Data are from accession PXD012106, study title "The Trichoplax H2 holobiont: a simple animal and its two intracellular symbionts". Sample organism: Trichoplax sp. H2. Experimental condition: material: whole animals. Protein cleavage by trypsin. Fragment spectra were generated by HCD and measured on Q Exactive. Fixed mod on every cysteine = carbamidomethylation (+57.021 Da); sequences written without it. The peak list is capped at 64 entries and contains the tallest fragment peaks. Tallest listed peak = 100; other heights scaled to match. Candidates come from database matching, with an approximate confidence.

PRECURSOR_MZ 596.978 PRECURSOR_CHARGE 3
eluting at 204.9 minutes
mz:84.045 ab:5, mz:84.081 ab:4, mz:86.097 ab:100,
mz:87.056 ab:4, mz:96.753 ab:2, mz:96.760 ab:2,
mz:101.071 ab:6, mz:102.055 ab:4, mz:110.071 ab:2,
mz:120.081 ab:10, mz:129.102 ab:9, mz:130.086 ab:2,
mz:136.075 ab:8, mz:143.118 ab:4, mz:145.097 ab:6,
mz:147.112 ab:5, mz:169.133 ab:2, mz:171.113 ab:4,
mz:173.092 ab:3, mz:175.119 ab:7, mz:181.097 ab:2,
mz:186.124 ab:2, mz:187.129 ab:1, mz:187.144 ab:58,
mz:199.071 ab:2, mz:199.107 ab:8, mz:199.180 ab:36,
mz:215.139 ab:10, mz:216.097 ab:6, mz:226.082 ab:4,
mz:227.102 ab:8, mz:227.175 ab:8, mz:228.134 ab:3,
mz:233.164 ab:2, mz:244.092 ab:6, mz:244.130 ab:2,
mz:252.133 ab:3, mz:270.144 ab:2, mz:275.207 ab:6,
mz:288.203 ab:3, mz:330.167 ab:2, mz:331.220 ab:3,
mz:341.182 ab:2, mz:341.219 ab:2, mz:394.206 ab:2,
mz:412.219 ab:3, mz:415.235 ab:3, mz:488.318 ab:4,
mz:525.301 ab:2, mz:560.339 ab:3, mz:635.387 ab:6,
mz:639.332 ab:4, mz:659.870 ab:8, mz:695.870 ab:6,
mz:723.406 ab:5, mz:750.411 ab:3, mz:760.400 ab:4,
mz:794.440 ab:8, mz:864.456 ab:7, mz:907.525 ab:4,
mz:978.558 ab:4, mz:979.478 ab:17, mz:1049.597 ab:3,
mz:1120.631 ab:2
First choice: TAPEIGYLDVIGNDRR (high, 90%)
PTMs: none; Molecular formula: C77H125N23O26; Matched intensity: 34%; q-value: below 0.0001; Stretches of unproven order: T1-A2, G6-D9, V10-D14
Fragment annotation: 84.045 (E-H2O immonium), 86.097 (L/I immonium), 87.056 (N immonium), 102.055 (E immonium), 136.075 (Y immonium), 145.097 (a(2)), 173.092 (b(2)), 175.119 (y(1)), 252.133 (b(3)-H2O), 270.144 (b(3)), 331.220 (y(2)), 415.235 (y(7)²⁺), 639.332 (y(11)²⁺), 695.870 (y(12)²⁺), 760.400 (y(13)²⁺)